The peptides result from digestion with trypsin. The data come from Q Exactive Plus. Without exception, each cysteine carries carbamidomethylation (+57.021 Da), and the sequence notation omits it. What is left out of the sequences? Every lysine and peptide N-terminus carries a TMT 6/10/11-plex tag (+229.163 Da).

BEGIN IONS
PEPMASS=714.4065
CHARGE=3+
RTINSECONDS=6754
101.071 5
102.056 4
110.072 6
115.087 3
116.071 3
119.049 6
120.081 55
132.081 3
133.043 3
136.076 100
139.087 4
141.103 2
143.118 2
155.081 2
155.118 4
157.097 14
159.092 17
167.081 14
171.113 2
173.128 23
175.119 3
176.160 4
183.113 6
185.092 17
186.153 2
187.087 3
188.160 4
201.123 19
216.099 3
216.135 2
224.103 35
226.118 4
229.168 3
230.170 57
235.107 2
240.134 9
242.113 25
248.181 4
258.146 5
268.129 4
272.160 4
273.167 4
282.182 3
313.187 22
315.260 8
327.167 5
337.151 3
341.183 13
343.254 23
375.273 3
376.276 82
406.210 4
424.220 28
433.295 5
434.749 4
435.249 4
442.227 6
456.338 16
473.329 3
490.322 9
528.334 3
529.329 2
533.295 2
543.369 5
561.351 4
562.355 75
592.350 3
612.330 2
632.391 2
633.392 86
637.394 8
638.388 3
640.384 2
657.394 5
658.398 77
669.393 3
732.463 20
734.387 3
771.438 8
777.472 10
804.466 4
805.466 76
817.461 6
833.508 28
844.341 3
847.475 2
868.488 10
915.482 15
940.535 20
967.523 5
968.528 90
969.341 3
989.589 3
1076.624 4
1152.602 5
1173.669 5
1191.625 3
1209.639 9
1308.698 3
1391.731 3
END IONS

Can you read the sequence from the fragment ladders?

Neutral precursor mass: 2140.198 Da, from m/z 714.4065 at charge 3+.

The y-ion series, read from the C-terminus, with a start of 19.018 (water plus a proton):
y1 376.276: +357.258 = K(+229.16)
y2 562.355: +186.079 = W
y3 633.392: +71.037 = A
y4 732.463: +99.071 = V
y5 833.508: +101.045 = T
y7 989.589: +156.081 = possibly G + V (order not shown)
y8 1076.624: +87.035 = S
Remaining mass between the last y ion and MH+: 1064.58 = residues left unassigned

b series (read from the N-terminus; start 1.007, a proton):
b1 343.254: +342.247 = L/I with the terminal +229.16
b2 456.338: +113.084 = L/I
b3 543.369: +87.031 = S
b4 658.398: +115.029 = D
b5 805.466: +147.068 = F
b6 968.528: +163.062 = Y
b? 1209.639: +241.111 = residues left unassigned
b? 1308.698: +99.059 = V

Across the two ladders, b 968.528 to the complement of y 1076.624: 97.06 = P
Across the two ladders, b 1209.639 to the complement of y 989.589: 57.02 = G

The match is LISDFYPSGVTVAWK (calculated mass 2140.197 Da). The masses do not tell L from I, so that choice is not read from the ladders.

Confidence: confident, 99%
Peaks accounted for:
* 120.081 = Imm-F
* 136.076 = Imm-Y
* 143.118 = internal VA-CO
* 157.097 = internal GV
* 159.092 = Imm-W
* 167.081 = internal PS-H2O
* 171.113 = internal VA
* 173.128 = internal IS-CO
* 183.113 = internal IS-H2O
* 185.092 = internal PS
* 201.123 = internal IS
* 224.103 = internal PSG-H2O
* 230.170 = tag ion
* 240.134 = internal GVT-H2O
* 242.113 = internal PSG
* 258.146 = internal GVT
* 272.160 = internal TVA
* 273.167 = y2-NH3++
* 315.260 = a1
* 341.183 = internal PSGV
* 343.254 = b1
* 376.276 = y1
* 442.227 = internal PSGVT
* 456.338 = b2
* 543.369 = b3
* 562.355 = y2
* 633.392 = y3
* 640.384 = b4-H2O
* 658.398 = b4
* 732.463 = y4
* 777.472 = a5
* 805.466 = b5
* 833.508 = y5
* 940.535 = a6
* 968.528 = b6
* 989.589 = y7
* 1076.624 = y8
* 1191.625 = b9-H2O
* 1209.639 = b9
* 1308.698 = b10
* 1391.731 = b11-H2O